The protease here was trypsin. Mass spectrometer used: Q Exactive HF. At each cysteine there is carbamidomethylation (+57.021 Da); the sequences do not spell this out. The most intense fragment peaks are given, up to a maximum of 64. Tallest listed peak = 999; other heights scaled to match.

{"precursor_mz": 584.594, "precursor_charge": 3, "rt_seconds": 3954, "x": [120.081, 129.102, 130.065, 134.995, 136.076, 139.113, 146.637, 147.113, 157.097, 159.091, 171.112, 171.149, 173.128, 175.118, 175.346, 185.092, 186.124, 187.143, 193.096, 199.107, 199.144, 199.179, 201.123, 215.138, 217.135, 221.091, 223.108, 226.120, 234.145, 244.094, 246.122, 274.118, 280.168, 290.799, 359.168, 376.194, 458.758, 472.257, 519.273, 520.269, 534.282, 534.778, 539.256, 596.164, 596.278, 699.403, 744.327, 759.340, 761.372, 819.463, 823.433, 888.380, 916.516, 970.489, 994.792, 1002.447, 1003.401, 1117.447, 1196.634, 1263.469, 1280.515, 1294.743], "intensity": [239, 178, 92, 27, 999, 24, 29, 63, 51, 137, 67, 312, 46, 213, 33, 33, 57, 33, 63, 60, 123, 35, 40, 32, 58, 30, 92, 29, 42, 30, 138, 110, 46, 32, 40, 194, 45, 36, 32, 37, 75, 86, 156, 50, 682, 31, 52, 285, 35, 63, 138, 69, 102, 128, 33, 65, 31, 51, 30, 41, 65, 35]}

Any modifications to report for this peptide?
Modifications to report: none.

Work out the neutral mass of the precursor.
Multiplying (m/z − 1.00728) by 3 gives a neutral mass of 1750.760 Da.

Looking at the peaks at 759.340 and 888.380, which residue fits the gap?
Peak-to-peak difference 129.040; matches glutamate (E), residue mass 129.043.

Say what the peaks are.
- 175.118: y1
- 376.194: y3
- 539.256: y4
- 596.278: y5
- 759.340: y6
- 888.380: y7
- 1117.447: y9
- 1280.515: y10
- 199.144: b2
- 472.257: b4
- 359.168: y3-NH3
- 171.149: a2
- 193.096: internal YG-CO
- 221.091: internal YG
- 244.094: internal NE
- 246.122: internal SW-CO
- 274.118: internal SW
- 136.076: Y immonium
- 159.091: W immonium

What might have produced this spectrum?
VVSWYDNEYGYSNR, probability 0.99

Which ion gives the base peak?
For m/z 136.076, the assignment is Y immonium: the immonium ion of tyrosine.

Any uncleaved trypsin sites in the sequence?
No missed cleavages.

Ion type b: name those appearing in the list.
b2 and b4.

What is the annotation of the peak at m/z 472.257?
m/z: 472.257 | Ion: b4 | Description: the first 4 residues (VVSW), charge 1+